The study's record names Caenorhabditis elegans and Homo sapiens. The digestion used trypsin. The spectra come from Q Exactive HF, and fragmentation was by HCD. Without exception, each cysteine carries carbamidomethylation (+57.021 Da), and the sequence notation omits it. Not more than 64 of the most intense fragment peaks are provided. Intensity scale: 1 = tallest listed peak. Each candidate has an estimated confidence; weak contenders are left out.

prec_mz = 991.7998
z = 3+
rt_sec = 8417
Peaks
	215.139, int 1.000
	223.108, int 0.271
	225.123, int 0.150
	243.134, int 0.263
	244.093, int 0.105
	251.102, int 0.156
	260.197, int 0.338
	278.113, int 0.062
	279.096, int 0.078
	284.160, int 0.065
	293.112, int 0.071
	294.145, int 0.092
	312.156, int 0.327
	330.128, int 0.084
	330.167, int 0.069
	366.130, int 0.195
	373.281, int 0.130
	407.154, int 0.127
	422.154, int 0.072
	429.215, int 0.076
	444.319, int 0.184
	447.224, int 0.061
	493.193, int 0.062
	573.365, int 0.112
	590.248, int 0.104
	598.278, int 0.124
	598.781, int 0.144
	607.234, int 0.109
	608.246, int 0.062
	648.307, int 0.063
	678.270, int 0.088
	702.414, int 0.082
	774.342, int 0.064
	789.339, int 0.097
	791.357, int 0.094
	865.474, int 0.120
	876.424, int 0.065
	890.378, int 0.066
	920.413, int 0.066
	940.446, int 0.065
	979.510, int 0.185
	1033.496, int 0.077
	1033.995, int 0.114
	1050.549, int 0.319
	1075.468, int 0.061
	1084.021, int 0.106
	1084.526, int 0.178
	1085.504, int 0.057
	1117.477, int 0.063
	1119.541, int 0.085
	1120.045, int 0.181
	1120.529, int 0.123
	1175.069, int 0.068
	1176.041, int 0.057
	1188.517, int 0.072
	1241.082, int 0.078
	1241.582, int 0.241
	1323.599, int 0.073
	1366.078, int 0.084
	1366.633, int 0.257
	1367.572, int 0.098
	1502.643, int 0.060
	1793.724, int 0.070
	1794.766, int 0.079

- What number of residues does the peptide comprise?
  25 amino acid residues.

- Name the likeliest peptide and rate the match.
  ELSYDQATWERDDSNIANYEEAIIK (0.99)

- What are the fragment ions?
  260.197 y2 +IK, 373.281 y3 +I, 444.319 y4 +A, 573.365 y5 +E, 865.474 y7 +YE, 979.510 y8 +N, 1050.549 y9 +A, 940.446 y16++, 1033.496 y17++ +W, 1084.021 y18++ +T, 1119.541 y19++ +A, 1241.082 y21++ +DQ, 243.134 b2 +EL, 330.167 b3 +S, 225.123 b2-H2O, 312.156 b3-H2O, 590.248 b5-H2O, 789.339 b7-H2O, 1793.724 b15-NH3, 215.139 a2, 223.108 internal SY-CO, 244.093 internal DQ, 251.102 internal SY, 278.113 internal NY, 279.096 internal YD, 293.112 internal YE, 330.128 internal EEA, 366.130 internal SYD, 407.154 internal YDQ, 422.154 internal YEE, 493.193 internal YEEA, 1033.995 y17++ isotope, 1084.526 y18++ isotope, 1120.045 y19++ isotope

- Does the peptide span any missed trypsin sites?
  1, after R11.

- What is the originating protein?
  Protein let-418 (let-418, G5EBZ4, Caenorhabditis elegans), residues 513 to 537.

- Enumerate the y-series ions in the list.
  y2, y3, y4, y5, y7, y8, y9, y16, y17, y18, y19 and y21.

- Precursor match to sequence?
  Theory gives m/z 991.7965; the error is then +3.4 ppm.